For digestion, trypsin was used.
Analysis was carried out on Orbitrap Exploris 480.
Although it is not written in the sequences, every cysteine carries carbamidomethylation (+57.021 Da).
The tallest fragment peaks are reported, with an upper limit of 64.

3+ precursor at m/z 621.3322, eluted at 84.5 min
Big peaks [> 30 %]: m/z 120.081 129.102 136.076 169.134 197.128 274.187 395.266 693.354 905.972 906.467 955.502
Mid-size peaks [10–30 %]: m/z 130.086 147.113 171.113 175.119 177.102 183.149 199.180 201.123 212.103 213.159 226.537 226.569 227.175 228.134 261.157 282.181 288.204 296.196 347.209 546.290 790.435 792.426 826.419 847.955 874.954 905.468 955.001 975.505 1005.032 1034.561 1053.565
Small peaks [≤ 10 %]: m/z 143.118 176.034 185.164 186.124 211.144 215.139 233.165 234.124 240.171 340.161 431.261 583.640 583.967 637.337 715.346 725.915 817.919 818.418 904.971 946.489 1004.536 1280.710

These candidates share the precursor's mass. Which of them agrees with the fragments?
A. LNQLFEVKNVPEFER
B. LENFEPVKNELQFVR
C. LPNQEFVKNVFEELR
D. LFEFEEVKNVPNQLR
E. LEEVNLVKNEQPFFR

Candidate C, LPNQEFVKNVFEELR. Number of matched b and y ions: 4 for A, 4 for B, 11 for C, 4 for D and 2 for E.

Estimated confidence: almost certain, 99%
Fragment assignments: 175.12 y1+, 288.20 y2+, 546.29 y4+, 693.35 y5+, 792.43 y6+, 906.47 y7+, 1034.56 y8+, 1280.71 y10+, 826.42 y13++, 874.95 y14++, 583.64 y14+++, 211.14 b2+, 817.92 y13-NH3++, 183.15 a2+, 340.16 internal-PNQ, 715.35 internal-PNQEFV, 120.08 immonium F, 818.42 y13-NH3++ isotope